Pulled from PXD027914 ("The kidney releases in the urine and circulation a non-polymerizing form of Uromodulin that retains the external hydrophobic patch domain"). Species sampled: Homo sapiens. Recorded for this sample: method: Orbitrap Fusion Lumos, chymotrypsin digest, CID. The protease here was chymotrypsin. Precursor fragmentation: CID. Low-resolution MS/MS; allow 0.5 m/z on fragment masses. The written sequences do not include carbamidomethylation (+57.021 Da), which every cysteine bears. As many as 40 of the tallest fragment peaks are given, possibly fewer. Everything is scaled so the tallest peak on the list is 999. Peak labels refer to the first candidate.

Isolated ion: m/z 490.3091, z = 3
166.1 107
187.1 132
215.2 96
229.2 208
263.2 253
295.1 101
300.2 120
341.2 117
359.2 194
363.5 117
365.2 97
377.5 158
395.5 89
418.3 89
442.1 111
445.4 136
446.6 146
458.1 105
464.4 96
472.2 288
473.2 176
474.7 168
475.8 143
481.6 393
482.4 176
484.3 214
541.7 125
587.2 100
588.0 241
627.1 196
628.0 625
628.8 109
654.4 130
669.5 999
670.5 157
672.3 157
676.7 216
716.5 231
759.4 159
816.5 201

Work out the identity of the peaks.
y6 = 716.5, b6 = 654.4, b7²⁺ = 377.5, b8²⁺ = 442.1, b8³⁺ = 295.1, b11²⁺ = 627.1, b12²⁺ or y12-H2O²⁺ = 676.7

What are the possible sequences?
VGKKQLVEIEKVV (confident)

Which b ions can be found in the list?
b6, b7, b8 and b11.

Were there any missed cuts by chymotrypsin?
It contains 1, located after L6.

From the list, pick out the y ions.
y6.

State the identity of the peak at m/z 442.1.
m/z 442.1 = b8²⁺; the first 8 residues (VGKKQLVE), charge 2+.